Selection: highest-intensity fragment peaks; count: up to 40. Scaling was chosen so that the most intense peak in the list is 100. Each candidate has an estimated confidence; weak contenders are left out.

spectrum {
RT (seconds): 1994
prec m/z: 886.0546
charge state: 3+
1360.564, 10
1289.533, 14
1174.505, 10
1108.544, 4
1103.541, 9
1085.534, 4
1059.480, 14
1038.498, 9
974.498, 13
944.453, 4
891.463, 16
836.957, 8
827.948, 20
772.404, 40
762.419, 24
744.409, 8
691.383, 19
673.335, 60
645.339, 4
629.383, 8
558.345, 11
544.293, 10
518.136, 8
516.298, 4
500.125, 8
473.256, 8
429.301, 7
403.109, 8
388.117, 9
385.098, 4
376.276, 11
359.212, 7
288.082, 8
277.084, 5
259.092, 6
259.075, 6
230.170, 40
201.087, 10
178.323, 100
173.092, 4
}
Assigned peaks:
y4 691.38
y5 +A 762.42
y6 +E 891.46
y7 +M[Oxidation] 1038.50
b1 +[TMT6plex]-E 359.21
b2 +N 473.26
b3 +A 544.29
b4 +E 673.34
b5 +V 772.40
b7 +DG 944.45
b8 +D 1059.48
b9 +D 1174.51
b10 +D 1289.53
b11 +A 1360.56
y5-H2O 744.41
y7-CH4SO 974.50
y8-CH4SO 1103.54
a3 516.30
a4 645.34
internal AE-CO 173.09
internal AE 201.09
internal EM[Oxidation]-H2O 259.08
internal EE 259.09
internal EM[Oxidation] 277.08
internal DGD 288.08
internal DGDD 403.11
internal AK[TMT6plex] 429.30
internal EAK[TMT6plex] 558.35
internal EAK[TMT6plex]A 629.38
whole tag 230.17
Sequences that fit:
- [TMT6plex]-ENAEVDGDDDAEEM[Oxidation]EAK[TMT6plex]AED - 99%
Modifications: a TMT 6/10/11-plex tag on the N-terminus, oxidation on M14 and a TMT 6/10/11-plex tag on K17
Mass error: +1.4 ppm
Share of listed intensity explained: 69%
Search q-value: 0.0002
Species: Mus musculus
Measured neutral mass: 2655.142 Da

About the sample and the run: Material from Mus musculus was analysed. Experimental condition: strain: C57BL/6J; material: quadriceps muscle; extract: TiO2 phosphopeptide enrichment (acetyl-lysine flow-through); sex: male; mixed groups: young, aged, aged + Corylin, pooled reference. Digestion: trypsin. Source instrument: Orbitrap Fusion Lumos.